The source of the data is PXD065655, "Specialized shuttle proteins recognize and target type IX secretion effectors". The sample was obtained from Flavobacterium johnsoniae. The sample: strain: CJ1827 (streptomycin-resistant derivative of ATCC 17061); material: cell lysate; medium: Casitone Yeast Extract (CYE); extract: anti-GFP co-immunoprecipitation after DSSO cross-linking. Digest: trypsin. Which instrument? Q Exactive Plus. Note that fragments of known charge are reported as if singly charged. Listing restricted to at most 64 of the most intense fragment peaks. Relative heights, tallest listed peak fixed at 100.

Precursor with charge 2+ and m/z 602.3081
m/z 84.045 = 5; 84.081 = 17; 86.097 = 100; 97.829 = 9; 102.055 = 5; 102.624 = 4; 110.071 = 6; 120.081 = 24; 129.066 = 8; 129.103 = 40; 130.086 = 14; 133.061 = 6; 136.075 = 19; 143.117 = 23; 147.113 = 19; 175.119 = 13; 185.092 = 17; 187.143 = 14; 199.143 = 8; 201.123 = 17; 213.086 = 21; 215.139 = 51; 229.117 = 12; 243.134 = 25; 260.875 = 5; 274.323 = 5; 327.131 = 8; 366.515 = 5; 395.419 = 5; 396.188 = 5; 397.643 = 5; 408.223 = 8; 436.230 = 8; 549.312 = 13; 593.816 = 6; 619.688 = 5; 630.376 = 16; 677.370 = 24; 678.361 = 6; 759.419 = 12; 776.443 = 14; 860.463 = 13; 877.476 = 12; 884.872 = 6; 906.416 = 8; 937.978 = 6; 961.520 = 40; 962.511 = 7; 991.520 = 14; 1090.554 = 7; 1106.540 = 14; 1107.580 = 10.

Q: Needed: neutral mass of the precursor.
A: Take the m/z, subtract 1.00728, multiply what remains by 2, and you get 1202.602 Da.

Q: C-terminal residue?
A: It is arginine (R).

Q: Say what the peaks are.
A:
mz,ion
175.119,y1 +R
436.230,y3 +FN
549.312,y4 +I
677.370,y5 +Q
776.443,y6 +V
877.476,y7 +T
991.520,y8 +N
1106.540,y9 +D
213.086,b2 +PD
327.131,b3 +N
759.419,y6-NH3
860.463,y7-NH3
185.092,a2
201.123,internal TV
84.045,Imm-Q-NH3
86.097,Imm-L/I
120.081,Imm-F

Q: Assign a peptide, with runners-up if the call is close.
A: PDNTVQIFNR
Match probability: 0.99